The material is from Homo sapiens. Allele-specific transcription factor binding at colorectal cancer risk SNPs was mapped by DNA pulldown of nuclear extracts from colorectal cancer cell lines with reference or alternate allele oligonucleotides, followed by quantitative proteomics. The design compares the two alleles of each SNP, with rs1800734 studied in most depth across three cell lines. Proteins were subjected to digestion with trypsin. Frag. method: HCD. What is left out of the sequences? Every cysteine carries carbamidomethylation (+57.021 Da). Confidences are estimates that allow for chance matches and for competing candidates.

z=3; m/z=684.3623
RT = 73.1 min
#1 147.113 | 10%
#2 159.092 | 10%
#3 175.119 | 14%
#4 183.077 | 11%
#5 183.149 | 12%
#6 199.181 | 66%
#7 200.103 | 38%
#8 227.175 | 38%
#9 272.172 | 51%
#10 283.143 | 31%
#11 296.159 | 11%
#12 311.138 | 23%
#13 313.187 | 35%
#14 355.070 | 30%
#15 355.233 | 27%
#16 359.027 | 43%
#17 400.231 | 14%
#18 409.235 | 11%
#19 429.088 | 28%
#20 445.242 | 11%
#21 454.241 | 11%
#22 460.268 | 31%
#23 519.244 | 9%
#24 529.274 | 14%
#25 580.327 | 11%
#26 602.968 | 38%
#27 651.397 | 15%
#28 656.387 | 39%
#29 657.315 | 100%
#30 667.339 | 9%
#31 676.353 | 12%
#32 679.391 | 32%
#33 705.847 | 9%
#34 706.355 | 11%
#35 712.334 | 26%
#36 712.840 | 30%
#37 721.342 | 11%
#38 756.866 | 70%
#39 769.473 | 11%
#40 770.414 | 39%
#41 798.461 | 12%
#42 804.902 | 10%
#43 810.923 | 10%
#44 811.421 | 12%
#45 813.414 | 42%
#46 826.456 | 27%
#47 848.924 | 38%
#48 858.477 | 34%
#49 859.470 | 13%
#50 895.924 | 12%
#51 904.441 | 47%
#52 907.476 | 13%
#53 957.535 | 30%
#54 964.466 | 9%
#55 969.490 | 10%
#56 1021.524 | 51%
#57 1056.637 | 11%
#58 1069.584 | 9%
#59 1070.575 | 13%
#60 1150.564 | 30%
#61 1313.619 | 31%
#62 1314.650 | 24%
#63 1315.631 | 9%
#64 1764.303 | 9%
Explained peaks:
* 175.119 = y1
* 272.172 = y2
* 400.231 = y3
* 529.274 = y4
* 770.414 = y6
* 907.476 = y7
* 454.241 = y7^2
* 1021.524 = y8
* 1150.564 = y9
* 1313.619 = y10
* 657.315 = y10^2
* 721.342 = y11^2
* 756.866 = y12^2
* 813.414 = y13^2
* 848.924 = y14^2
* 969.490 = y16^2
* 227.175 = b2
* 355.233 = b3
* 445.242 = y7-H2O^2
* 712.334 = y11-H2O^2
* 712.840 = y11-NH3^2
* 804.902 = y13-NH3^2
* 904.441 = y15-NH3^2
* 199.181 = a2
* 200.103 = int(QA)
* 313.187 = int(LQA)
Peptide: LLQALAQYQ[Deamidated]NHLQEQPR (95%)
Mods: deamidation on Q9 | Monoisotopic mass: 2050.0596 Da | Precursor error: +2.7 ppm | Explained intensity: 56% | Cleavages seen: 15 of 16 | Source protein: Myb-binding protein 1A (MYBBP1A, Q9BQG0) | Order not fixed by the main ion series: L12-Q13